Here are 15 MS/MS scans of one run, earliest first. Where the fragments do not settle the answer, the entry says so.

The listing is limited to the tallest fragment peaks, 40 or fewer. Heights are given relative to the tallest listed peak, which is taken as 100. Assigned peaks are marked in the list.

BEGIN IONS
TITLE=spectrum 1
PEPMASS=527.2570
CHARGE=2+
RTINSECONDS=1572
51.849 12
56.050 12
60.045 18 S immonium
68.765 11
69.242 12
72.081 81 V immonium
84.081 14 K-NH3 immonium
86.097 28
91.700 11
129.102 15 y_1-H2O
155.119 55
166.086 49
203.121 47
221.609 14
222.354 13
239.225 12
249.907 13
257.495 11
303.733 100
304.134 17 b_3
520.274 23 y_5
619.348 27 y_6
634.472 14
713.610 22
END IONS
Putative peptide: VM[Oxidation]GMVSGQTK
Conf.: about even, 55%
Competing matches: VMGM[Oxidation]VSGQTK [less likely, 30%]
The peaks do not settle the modification site.
Measured neutral mass: 1052.499 Da

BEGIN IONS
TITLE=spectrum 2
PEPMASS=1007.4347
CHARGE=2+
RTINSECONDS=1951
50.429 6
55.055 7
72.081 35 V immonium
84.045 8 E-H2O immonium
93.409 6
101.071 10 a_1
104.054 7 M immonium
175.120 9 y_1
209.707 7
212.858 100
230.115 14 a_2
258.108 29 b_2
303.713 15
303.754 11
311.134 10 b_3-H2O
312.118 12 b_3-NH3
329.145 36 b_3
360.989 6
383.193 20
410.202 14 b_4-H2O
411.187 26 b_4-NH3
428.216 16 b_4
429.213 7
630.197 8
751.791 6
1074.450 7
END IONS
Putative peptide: QEAVMTQGDQM[Oxidation]PNETYR
Conf.: more likely than not, 80%
Competing matches: QEAVM[Oxidation]TQGDQMPNETYR [less likely, 5%]
The peaks do not settle the modification site.
Measured neutral mass: 2012.855 Da

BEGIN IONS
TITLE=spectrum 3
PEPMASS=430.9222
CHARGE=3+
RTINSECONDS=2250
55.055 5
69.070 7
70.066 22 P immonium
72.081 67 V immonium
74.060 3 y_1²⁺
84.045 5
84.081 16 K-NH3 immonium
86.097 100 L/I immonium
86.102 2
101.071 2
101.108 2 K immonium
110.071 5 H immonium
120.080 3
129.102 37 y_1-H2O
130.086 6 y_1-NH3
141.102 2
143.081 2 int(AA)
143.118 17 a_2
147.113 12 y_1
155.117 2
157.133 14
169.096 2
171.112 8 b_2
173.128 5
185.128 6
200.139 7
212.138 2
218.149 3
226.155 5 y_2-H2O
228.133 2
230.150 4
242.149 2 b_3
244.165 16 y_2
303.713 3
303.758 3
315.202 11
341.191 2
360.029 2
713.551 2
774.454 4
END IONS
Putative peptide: VAAVNAHASLLPK
Conf.: highly likely, 90%
Competing matches: n/a
Chemical formula: C58H99N17O16 | Bond coverage: 4 of 12 | Measured neutral mass: 1289.745 Da

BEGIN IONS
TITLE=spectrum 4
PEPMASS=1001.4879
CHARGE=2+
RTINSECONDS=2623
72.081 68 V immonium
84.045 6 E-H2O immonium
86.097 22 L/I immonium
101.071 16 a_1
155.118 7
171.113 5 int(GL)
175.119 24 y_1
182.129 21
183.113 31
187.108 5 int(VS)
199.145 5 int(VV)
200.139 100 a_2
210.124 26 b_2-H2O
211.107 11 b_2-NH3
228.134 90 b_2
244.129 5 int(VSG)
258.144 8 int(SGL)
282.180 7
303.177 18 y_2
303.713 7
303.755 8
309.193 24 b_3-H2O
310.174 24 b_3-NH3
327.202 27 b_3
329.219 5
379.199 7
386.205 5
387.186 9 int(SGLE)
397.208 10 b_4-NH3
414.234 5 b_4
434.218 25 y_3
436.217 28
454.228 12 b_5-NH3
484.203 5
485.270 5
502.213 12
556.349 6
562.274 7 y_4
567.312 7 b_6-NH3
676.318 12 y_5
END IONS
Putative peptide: QVVSGLEDIQQENQMQR
Conf.: almost certain, 99%
Competing matches: n/a
Chemical formula: C81H136N26O31S | Bond coverage: 8 of 16 | Measured neutral mass: 2000.961 Da

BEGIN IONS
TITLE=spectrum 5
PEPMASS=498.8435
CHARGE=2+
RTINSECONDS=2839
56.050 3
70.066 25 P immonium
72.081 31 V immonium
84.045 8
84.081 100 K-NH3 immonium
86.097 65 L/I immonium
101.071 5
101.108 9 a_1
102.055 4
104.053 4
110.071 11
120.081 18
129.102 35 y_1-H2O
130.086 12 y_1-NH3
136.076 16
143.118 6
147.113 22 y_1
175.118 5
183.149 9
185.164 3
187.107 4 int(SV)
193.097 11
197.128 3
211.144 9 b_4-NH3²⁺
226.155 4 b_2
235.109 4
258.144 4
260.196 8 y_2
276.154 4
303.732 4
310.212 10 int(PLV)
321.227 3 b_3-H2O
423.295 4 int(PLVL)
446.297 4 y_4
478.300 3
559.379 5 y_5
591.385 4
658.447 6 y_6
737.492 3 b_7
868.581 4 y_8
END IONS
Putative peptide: KPLVLSVLK
Conf.: almost certain, 99%
Competing matches: n/a
Chemical formula: C48H89N11O11 | Bond coverage: 7 of 8 | Measured neutral mass: 995.672 Da

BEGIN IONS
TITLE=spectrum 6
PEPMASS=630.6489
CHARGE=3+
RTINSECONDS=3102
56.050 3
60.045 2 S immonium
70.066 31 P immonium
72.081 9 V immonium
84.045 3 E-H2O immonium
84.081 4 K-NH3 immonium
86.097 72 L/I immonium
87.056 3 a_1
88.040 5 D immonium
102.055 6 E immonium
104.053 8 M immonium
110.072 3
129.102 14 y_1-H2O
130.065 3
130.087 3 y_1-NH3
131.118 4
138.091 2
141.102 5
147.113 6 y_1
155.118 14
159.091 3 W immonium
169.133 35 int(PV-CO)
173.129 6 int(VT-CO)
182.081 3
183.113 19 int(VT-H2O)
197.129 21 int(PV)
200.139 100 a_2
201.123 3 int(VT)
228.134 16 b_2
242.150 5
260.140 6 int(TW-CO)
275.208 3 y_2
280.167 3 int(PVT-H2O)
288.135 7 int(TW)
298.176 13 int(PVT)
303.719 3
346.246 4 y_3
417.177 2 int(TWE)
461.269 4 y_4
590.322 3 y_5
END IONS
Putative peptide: NLPVTWEEMSLEDAKK
Conf.: highly likely, 90%
Competing matches: n/a
Chemical formula: C83H132N20O28S | Bond coverage: 6 of 15 | Measured neutral mass: 1888.925 Da

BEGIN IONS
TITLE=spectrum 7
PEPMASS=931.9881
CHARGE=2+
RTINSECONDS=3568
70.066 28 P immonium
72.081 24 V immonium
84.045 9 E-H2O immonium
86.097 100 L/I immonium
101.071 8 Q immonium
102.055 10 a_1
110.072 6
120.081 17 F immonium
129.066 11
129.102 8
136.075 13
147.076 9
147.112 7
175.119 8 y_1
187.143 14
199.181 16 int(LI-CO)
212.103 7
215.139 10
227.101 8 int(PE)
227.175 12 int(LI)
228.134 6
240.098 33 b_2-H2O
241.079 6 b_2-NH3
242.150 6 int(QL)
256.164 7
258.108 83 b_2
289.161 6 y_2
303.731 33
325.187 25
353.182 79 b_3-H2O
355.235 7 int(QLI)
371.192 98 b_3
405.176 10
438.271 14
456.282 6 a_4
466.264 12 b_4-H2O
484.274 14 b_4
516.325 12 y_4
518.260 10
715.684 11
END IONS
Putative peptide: EQLIFPEIDFDKVNR
Conf.: highly likely, 90%
Competing matches: n/a
Chemical formula: C85H131N21O26 | Bond coverage: 6 of 14 | Measured neutral mass: 1861.962 Da

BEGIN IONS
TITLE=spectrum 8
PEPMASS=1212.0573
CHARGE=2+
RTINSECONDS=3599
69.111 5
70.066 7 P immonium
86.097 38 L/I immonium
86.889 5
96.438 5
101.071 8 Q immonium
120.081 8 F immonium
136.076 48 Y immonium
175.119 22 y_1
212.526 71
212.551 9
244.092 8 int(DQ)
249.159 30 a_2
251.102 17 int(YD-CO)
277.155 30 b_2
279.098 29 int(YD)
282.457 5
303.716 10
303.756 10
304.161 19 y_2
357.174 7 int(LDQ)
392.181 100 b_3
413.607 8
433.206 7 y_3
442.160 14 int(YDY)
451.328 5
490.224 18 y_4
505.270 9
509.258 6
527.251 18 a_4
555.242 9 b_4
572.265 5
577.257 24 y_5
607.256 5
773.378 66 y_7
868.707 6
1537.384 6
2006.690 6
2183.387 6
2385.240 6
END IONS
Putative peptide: LYDYLDQSDFYQVPVSGEER
Conf.: highly likely, 90%
Competing matches: n/a
Chemical formula: C109H155N25O38 | Bond coverage: 9 of 19 | Measured neutral mass: 2422.100 Da

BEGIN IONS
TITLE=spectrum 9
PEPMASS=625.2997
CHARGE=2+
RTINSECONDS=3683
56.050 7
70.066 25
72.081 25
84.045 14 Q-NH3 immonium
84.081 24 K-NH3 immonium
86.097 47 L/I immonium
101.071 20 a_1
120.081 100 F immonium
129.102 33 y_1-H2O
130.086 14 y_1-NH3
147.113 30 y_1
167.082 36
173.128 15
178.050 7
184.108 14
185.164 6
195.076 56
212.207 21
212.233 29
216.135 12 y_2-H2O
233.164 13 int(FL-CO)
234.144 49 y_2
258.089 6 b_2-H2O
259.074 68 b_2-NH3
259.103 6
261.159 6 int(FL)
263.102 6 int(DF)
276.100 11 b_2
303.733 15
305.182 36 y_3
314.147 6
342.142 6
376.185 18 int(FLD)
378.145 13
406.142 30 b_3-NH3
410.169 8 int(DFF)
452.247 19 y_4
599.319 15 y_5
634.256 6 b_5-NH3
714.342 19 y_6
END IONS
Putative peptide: QM[Oxidation]FLDFFASK
Conf.: almost certain, 99%
Competing matches: n/a
Chemical formula: C59H84N12O16S | Bond coverage: 7 of 9 | Measured neutral mass: 1248.585 Da

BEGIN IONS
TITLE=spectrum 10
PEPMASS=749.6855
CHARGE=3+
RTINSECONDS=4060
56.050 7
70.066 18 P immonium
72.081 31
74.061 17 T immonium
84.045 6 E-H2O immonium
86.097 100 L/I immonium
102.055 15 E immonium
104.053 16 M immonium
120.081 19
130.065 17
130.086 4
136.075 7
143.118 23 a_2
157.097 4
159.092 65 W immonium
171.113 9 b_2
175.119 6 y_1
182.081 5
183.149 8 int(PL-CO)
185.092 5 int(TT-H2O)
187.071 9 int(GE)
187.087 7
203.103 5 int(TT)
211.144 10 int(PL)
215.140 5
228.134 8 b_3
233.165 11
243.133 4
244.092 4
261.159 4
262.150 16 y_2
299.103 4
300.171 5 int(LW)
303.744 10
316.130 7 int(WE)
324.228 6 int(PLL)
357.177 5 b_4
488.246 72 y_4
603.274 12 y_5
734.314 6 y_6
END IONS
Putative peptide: GLGEMNAPLLWETTMDPESR
Conf.: highly likely, 90%
Competing matches: n/a
Chemical formula: C96H151N25O33S2 | Bond coverage: 8 of 19 | Measured neutral mass: 2246.035 Da

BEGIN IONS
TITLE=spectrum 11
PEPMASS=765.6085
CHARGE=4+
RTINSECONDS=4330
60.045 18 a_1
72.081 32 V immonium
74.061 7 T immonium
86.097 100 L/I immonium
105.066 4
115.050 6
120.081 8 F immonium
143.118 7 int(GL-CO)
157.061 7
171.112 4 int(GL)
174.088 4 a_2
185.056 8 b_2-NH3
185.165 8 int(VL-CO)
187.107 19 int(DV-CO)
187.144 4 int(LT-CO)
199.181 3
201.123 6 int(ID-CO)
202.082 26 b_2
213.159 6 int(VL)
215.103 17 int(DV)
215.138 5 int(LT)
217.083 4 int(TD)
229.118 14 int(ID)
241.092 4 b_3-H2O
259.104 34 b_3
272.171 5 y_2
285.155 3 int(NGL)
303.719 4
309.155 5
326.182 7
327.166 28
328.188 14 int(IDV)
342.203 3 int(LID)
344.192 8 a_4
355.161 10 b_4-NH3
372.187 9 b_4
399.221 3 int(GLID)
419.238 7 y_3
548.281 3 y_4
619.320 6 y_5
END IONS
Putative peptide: SNGLIDVLTDTDFFDHKDEFMAEFPR
Conf.: highly likely, 90%
Competing matches: n/a
Chemical formula: C137H199N33O45S | Bond coverage: 7 of 25 | Measured neutral mass: 3058.405 Da

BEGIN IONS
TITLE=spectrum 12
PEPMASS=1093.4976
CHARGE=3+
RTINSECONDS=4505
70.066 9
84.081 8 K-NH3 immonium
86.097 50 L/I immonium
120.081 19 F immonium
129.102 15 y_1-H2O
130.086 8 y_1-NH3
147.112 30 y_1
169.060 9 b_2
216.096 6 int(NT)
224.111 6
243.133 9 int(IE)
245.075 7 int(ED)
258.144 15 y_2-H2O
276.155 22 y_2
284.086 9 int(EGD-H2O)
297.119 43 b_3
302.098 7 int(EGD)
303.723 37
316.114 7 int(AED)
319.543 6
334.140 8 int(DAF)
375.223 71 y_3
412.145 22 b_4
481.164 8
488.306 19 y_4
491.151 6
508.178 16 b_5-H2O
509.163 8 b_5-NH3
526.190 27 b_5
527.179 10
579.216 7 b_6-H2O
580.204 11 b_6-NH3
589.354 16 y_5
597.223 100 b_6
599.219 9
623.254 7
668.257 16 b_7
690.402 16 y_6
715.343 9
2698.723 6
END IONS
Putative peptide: [Gln->pyro-Glu]-QGQDNAAEDAFIEGDENTESIEEITTIVEK
Conf.: highly likely, 90%
Competing matches: n/a
Chemical formula: C137H212N34O59 | Bond coverage: 12 of 29 | Measured neutral mass: 3277.471 Da

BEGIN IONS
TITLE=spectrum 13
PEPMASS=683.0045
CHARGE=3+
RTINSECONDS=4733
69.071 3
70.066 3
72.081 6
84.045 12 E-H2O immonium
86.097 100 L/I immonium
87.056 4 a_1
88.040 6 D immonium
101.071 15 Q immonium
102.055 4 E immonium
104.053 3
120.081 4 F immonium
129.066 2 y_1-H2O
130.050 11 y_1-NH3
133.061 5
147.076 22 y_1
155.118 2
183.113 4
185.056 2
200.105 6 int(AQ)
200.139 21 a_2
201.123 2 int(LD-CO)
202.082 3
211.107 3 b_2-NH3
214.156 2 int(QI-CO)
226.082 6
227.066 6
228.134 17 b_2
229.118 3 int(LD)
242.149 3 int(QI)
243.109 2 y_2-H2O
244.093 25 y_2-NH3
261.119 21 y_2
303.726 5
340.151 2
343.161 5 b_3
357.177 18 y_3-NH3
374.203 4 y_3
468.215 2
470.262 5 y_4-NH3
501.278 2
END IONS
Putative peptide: NLDFSADELAQIDQIINQ
Conf.: highly likely, 90%
Competing matches: n/a
Chemical formula: C88H139N23O33 | Bond coverage: 5 of 17 | Measured neutral mass: 2045.992 Da

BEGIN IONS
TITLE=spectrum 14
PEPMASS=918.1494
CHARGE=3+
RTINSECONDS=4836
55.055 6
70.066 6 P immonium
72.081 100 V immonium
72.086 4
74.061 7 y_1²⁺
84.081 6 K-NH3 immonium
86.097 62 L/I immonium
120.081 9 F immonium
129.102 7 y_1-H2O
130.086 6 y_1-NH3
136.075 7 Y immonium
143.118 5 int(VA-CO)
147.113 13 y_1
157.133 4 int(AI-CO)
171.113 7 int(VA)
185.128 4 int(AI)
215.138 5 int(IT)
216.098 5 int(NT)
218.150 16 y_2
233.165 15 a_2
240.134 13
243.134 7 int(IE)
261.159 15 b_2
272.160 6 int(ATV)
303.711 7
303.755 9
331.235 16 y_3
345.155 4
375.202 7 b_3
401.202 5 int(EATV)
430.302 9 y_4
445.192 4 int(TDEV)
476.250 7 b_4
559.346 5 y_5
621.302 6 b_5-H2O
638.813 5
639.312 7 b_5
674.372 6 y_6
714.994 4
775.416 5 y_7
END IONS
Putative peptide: IFNTYGPTEATVAVSAIEITDEVLAK
Conf.: highly likely, 90%
Competing matches: n/a
Chemical formula: C124H198N28O42 | Bond coverage: 11 of 25 | Measured neutral mass: 2751.426 Da

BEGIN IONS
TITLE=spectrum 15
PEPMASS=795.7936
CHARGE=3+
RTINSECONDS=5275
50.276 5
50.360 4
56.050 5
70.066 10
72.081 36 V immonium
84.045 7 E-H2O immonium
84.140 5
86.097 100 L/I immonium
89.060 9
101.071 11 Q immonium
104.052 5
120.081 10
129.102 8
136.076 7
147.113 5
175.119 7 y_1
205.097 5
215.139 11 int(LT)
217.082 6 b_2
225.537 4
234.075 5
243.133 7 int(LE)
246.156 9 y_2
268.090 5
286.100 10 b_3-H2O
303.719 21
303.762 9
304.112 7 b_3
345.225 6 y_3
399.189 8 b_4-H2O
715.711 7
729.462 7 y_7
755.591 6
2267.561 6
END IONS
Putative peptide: DTSILSAIGILELTQTGTLIVAR
Conf.: highly likely, 90%
Competing matches: n/a
Chemical formula: C105H185N27O35 | Bond coverage: 6 of 22 | Measured neutral mass: 2384.359 Da

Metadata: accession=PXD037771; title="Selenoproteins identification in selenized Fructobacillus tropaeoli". The sample comes from Fructobacillus tropaeoli. Experimental condition: strain: CRL 2034; material: cell-free extract; medium: MRSf; time: 24 h growth; extract: size-exclusion chromatography selenium peak fraction, trypsin digest. Digestion enzyme: trypsin. Tandem mass spectra were obtained on Q Exactive HF by means of HCD fragmentation.